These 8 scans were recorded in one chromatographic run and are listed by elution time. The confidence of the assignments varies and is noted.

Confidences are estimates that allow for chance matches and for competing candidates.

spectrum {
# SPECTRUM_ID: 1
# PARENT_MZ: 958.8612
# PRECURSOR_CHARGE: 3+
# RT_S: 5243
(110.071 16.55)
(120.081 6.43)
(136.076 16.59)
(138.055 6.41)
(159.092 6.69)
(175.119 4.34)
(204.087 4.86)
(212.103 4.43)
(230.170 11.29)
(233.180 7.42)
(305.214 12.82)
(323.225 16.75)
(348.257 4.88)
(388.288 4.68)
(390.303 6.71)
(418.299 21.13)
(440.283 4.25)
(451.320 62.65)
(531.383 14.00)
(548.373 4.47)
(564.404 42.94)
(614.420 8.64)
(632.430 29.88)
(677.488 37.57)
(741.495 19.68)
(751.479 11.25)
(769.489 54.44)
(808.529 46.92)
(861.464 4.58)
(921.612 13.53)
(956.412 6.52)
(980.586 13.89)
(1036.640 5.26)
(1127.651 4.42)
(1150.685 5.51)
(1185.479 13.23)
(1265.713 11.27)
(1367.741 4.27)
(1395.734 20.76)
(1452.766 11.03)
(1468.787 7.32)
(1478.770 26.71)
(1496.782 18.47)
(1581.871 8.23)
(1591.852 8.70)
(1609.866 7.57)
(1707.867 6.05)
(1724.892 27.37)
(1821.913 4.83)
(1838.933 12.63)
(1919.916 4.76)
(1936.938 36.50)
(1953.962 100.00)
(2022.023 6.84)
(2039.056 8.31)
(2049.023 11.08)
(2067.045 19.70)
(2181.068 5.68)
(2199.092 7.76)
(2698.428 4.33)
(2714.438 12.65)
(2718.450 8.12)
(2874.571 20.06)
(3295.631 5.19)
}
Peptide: (+304.21)-IITHPNFN(-17.03)GNTLDNDIMLIK(+304.21) (prob. 35%); alternatively (+304.21)-IITHPNFNGN(-17.03)TLDNDIMLIK(+304.21) (prob. 35%); alternatively anything else (prob. 30%)
Fragment matches under the best match: 1953.962 = b15; 451.320 = y1; 769.489 = b4; 808.529 = y4; 564.404 = y2; 677.488 = y3; 1936.938 = b15-NH3; 632.430 = b3; 1724.892 = b13; 1478.770 = b11-H2O; 418.299 = b1; 1395.734 = b10; 2874.571 = precursor; 2067.045 = b16; 741.495 = a4; 1496.782 = b11; 110.071 = imm. H; 531.383 = b2; 980.586 = b6; 921.612 = y5; 305.214 = intact tag; 1838.933 = b14; 1265.713 = y8; 751.479 = b4-H2O; 2049.023 = b16-H2O; 1591.852 = b12-H2O; 614.420 = b3-H2O; 2039.056 = a16; 1581.871 = a12; 1609.866 = b12; 1468.787 = a11; 390.303 = a1; 120.081 = imm. F; 1707.867 = b13-NH3; 2181.068 = b17-NH3; 1150.685 = y7; 1036.640 = y6; 1821.913 = b14-NH3; 212.103 = internal PN; 1127.651 = b7; 1367.741 = a10

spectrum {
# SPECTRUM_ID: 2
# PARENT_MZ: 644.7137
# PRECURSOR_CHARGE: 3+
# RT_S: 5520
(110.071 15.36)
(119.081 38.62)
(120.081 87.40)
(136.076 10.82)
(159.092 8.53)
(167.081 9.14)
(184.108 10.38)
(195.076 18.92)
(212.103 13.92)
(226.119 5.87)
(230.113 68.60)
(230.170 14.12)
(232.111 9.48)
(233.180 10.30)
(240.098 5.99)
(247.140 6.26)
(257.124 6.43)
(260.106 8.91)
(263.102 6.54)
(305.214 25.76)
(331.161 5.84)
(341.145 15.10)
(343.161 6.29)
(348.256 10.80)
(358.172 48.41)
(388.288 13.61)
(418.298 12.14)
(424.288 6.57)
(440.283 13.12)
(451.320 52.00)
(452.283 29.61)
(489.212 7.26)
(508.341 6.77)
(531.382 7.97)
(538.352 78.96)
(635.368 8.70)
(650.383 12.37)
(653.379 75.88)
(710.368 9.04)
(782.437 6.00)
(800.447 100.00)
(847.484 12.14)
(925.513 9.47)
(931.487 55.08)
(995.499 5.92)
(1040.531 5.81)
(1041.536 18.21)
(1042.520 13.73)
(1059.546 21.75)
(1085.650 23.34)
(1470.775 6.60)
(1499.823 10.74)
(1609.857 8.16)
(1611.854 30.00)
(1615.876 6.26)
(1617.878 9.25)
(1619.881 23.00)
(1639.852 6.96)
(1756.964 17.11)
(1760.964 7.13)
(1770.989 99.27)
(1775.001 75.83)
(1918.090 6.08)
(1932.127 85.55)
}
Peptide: (+304.21)-LLNSDLGELISK(+304.21) plus a sodium ion in place of a proton (+21.982 Da), site not determined (prob. 40%); alternatively anything else (prob. 60%)
Fragment matches: 1932.127 = precursor; 538.352 = y2; 451.320 = y1; 305.214 = intact tag; 1085.650 = y7; 418.298 = b1; 847.484 = b5; 531.382 = b2

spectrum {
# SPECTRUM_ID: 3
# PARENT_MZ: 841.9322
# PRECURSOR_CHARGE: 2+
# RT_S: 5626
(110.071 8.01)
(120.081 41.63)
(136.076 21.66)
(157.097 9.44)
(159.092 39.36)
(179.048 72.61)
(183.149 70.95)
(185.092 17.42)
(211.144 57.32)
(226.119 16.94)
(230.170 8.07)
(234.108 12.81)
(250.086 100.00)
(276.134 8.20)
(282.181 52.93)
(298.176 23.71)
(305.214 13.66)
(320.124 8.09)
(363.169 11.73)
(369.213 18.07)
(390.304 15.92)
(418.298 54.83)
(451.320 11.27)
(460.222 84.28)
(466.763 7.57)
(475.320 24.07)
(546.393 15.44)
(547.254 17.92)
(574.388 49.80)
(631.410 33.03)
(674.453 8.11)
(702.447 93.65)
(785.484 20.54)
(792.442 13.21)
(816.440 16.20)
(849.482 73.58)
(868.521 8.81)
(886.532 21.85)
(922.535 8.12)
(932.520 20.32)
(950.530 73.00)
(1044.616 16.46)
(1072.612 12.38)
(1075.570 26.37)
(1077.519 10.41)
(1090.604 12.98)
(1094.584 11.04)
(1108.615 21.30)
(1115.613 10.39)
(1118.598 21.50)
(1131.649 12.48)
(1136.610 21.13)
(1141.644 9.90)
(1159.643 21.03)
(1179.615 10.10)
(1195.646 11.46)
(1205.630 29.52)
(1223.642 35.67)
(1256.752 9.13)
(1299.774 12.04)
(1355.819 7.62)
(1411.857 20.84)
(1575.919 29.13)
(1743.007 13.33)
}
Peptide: (+304.21)-IGVGAM(+15.99)TWSPLAC(+57.02) (prob. 99%)
Fragment matches: 250.086 = y2; 702.447 = b5; 460.222 = y4; 849.482 = b6; 950.530 = b7; 179.048 = y1; 183.149 = internal PL-CO; 211.144 = internal PL; 418.298 = b1; 282.181 = internal PLA; 574.388 = b3; 159.092 = imm. W; 1223.642 = b9; 631.410 = b4; 1205.630 = b9-H2O; 475.320 = b2; 298.176 = internal SPL; 886.532 = b7-CH4SO; 1118.598 = b8-H2O; 1108.615 = a8; 1136.610 = b8; 1159.643 = b9-CH4SO; 785.484 = b6-CH4SO; 932.520 = b7-H2O; 369.213 = internal SPLA; 547.254 = y5; 185.092 = internal SP; 390.304 = a1; 546.393 = a3; 305.214 = intact tag; 1072.612 = b8-CH4SO; 363.169 = y3; 1195.646 = a9; 157.097 = internal GV; 922.535 = a7; 674.453 = a5

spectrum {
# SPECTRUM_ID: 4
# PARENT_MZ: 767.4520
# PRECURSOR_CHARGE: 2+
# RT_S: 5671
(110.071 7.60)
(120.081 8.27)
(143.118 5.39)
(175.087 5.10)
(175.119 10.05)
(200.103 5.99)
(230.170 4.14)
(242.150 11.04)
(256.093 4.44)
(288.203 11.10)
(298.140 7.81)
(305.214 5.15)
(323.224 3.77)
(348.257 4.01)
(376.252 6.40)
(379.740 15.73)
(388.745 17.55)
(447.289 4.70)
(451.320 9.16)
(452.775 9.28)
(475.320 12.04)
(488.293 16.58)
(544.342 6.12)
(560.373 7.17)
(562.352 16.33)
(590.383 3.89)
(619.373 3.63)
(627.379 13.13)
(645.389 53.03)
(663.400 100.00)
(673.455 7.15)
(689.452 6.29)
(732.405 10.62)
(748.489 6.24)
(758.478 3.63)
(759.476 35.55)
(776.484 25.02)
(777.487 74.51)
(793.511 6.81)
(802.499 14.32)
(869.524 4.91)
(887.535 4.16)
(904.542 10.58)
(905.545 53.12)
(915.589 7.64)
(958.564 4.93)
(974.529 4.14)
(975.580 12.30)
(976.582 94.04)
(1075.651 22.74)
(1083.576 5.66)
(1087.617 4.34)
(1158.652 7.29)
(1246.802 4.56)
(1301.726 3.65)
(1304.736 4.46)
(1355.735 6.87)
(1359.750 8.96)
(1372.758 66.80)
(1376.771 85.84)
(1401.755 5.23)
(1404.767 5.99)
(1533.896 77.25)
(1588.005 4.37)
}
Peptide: (+304.21)-AALLELW(+15.99)ELR (prob. 40%); alternatively anything else (prob. 60%)
Fragment matches: 1533.896 = precursor; 802.499 = b5; 288.203 = y2; 732.405 = y5; 175.119 = y1; 915.589 = b6; 1158.652 = y9; 560.373 = b3; 673.455 = b4; 376.252 = b1; 305.214 = intact tag; 447.289 = b2; 1087.617 = y8; 974.529 = y7; 348.257 = a1

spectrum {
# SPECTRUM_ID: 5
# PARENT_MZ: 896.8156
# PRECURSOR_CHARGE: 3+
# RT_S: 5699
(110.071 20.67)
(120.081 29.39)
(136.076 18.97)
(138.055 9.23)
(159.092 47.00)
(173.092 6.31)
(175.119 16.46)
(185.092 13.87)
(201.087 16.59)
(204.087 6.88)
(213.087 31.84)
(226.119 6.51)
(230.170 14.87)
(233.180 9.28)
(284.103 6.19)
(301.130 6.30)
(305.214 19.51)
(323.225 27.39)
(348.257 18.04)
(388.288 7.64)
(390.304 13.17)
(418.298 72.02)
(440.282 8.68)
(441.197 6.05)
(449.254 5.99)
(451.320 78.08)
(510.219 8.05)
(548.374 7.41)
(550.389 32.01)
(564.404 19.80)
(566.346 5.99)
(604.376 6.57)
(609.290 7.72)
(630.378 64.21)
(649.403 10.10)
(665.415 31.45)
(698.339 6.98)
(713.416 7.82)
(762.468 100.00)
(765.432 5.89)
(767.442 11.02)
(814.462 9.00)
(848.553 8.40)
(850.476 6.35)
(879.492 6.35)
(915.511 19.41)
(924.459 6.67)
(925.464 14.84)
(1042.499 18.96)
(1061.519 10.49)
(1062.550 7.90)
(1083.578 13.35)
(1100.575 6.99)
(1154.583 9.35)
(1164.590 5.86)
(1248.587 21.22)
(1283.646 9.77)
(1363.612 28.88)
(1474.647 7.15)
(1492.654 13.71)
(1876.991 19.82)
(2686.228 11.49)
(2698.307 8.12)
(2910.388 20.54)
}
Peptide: (+304.21)-LWYC(+57.02)DLQQGSN(+0.98)GINGILK(+304.21) (prob. 75%); alternatively anything else (prob. 25%)
Fragment matches: 451.320 = y1; 418.298 = b1; 159.092 = imm. W; 564.404 = y2; 305.214 = intact tag; 136.076 = imm. Y; 1042.499 = b5; 390.304 = a1; 767.442 = b3; 1283.646 = b7; 848.553 = y5; 604.376 = b2

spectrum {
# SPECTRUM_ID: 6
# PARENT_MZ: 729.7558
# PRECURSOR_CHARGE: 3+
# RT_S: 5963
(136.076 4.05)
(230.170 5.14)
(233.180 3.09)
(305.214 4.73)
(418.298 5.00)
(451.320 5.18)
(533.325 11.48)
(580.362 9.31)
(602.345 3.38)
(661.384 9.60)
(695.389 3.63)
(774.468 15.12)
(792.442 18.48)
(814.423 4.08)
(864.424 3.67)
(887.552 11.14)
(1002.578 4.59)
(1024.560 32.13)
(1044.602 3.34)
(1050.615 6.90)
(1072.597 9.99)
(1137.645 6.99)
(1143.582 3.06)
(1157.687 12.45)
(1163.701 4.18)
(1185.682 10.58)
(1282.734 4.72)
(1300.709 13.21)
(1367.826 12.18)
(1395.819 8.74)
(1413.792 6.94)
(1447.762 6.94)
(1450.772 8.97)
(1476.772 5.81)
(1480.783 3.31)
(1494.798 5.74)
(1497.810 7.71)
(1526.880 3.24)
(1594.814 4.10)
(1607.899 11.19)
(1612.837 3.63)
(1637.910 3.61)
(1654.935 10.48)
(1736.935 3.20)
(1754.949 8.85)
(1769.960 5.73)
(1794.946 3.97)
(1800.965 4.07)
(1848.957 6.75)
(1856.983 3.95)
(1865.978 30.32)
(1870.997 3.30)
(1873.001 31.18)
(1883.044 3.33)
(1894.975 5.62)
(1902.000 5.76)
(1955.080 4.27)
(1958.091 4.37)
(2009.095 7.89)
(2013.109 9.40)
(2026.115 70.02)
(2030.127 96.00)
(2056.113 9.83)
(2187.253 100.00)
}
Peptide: no peptide assigned

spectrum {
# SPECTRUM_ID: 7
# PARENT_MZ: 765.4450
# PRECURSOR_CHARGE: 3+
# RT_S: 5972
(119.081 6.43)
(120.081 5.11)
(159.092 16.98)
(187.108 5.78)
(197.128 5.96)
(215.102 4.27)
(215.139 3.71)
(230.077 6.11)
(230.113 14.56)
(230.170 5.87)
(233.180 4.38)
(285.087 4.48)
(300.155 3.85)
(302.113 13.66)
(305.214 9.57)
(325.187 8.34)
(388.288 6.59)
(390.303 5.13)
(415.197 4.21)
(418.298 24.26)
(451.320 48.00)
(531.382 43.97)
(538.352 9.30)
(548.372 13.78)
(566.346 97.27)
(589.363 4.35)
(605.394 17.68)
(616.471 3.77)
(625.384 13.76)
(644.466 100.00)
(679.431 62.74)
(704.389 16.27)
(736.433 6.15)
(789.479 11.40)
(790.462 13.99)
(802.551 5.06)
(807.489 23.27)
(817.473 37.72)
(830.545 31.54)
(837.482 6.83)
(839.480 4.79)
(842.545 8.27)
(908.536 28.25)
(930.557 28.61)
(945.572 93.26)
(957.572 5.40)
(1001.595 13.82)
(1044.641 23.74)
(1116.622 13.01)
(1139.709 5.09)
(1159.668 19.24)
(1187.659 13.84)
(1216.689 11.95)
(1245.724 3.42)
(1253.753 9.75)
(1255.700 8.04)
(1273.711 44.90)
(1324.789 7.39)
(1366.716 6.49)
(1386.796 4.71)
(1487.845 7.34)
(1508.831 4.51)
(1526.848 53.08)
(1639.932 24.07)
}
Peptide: (+304.21)-ILLWDVDGGLTQIDK(+304.21) (prob. 99%)
Fragment matches: 644.466 = b3; 566.346 = y2; 945.572 = b5; 679.431 = y3; 451.320 = y1; 1273.711 = b9; 531.382 = b2; 830.545 = b4; 908.536 = y5; 418.298 = b1; 1044.641 = b6; 807.489 = y4; 1159.668 = b7; 159.092 = imm. W; 230.113 = internal TQ; 790.462 = y4-NH3; 302.113 = internal WD; 1216.689 = b8; 789.479 = y4-H2O; 305.214 = intact tag; 1255.700 = b9-H2O; 1487.845 = b11; 230.077 = internal DGG; 197.128 = internal LT-H2O; 187.108 = internal DV-CO; 390.303 = a1; 802.551 = a4; 1386.796 = b10; 215.102 = internal DV; 415.197 = internal LWD; 616.471 = a3; 215.139 = internal LT; 1245.724 = a9

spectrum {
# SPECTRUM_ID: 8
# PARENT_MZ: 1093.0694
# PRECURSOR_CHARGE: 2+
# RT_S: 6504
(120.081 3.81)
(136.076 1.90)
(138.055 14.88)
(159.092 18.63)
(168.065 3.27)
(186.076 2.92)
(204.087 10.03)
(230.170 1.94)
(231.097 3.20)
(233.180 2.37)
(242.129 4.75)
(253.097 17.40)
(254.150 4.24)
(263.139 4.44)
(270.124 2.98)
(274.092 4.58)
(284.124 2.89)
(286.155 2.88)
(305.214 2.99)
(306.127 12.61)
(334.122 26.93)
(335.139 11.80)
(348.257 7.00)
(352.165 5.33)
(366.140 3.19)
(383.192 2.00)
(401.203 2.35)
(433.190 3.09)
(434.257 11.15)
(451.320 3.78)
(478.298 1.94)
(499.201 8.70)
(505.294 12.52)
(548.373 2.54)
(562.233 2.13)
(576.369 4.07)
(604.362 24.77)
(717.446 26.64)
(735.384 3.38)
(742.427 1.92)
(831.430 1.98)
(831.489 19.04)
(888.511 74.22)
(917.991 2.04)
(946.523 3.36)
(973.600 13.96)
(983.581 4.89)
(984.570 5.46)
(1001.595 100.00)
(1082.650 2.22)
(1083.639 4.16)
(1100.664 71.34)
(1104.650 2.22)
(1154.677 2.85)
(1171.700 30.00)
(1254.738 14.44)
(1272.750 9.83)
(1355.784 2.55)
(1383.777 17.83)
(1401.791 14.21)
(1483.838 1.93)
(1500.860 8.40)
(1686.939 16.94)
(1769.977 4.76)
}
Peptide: (+304.21)-EAVLNGLVATEVWM(+15.99)WF (prob. 99%)
Fragment matches: 1001.595 = b7; 888.511 = b6; 1100.664 = b8; 1171.700 = b9; 334.122 = internal WM(+15.99); 717.446 = b4; 604.362 = b3; 831.489 = b5; 159.092 = imm. W; 1383.777 = b11-H2O; 1686.939 = b13; 1254.738 = b10-H2O; 1401.791 = b11; 973.600 = a7; 306.127 = internal WM(+15.99)-CO; 505.294 = b2; 434.257 = b1; 1272.750 = b10; 499.201 = y3; 1500.860 = b12; 984.570 = b7-NH3; 352.165 = y2; 983.581 = b7-H2O; 1769.977 = b14-CH4SO; 1083.639 = b8-NH3; 576.369 = a3; 120.081 = imm. F; 231.097 = internal TE; 433.190 = internal VWM(+15.99); 305.214 = intact tag; 286.155 = internal VW; 1154.677 = b9-NH3; 401.203 = internal VATE; 1082.650 = b8-H2O; 562.233 = internal EVWM(+15.99); 1483.838 = b12-NH3

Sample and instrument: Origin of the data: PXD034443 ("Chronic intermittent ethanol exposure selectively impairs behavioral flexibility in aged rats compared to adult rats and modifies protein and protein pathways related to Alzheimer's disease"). Source species: Rattus norvegicus. Proteins were digested with trypsin. Instrument of acquisition: Q Exactive HF.